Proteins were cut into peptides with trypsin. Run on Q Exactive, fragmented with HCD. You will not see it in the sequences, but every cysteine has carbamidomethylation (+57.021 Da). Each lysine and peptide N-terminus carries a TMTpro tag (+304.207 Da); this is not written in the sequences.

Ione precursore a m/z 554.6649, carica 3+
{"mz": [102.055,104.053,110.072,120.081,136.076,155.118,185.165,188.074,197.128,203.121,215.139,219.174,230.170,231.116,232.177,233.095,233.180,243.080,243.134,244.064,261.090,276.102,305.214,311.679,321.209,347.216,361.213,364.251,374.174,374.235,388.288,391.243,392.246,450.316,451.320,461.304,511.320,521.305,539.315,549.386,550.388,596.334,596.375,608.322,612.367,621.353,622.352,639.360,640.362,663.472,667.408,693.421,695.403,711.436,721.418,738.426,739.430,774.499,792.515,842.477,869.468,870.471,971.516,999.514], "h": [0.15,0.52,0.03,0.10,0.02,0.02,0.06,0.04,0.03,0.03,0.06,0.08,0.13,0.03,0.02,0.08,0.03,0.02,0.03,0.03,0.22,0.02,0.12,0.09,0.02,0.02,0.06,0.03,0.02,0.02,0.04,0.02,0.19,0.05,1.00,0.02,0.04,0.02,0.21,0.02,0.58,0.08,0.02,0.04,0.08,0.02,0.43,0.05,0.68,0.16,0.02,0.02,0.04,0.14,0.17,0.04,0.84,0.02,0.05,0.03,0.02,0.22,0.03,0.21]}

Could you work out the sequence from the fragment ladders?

Precursor (3+) at m/z 554.6649: neutral mass 1660.973 Da.

Series: y; read from: C-terminus; start: water plus a proton (19.018):
y1 451.320: +432.302 = K(+304.21)
y2 550.388: +99.068 = V
y3 663.472: +113.084 = L/I
y4 792.515: +129.043 = E
Between the last y ion and the whole peptide (MH+): 869.47 = an unassigned stretch

b fragments, read from the N-terminus, starting with one proton (1.007):
b1 392.246: +391.239 = S with the terminal +304.21
b2 539.315: +147.069 = F
b3 640.362: +101.047 = T
b4 739.430: +99.068 = V
b5 870.471: +131.041 = M
b6 999.514: +129.043 = E
Subtracting water and the last b ion from MH+: 644.46 = an unassigned stretch

We match the spectrum to SFTVMELVK, calculated mass 1660.972 Da. Telling L from I takes more than these masses.

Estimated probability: 99%
What each peak is:
102.055 imm(E)
104.053 imm(M)
120.081 imm(F)
203.121 int(VM-CO)
215.139 int(EL-CO)
231.116 int(VM)
233.095 int(ME-CO)
243.080 int(ME-H2O)
243.134 int(EL)
261.090 int(ME)
305.214 tag ion
364.251 a1
374.174 int(MEL)
392.246 b1
451.320 y1
511.320 a2
521.305 b2-H2O
539.315 b2
550.388 y2
612.367 a3
622.352 b3-H2O
640.362 b3
663.472 y3
711.436 a4
721.418 b4-H2O
739.430 b4
774.499 y4-H2O
792.515 y4
842.477 a5
870.471 b5
971.516 a6
999.514 b6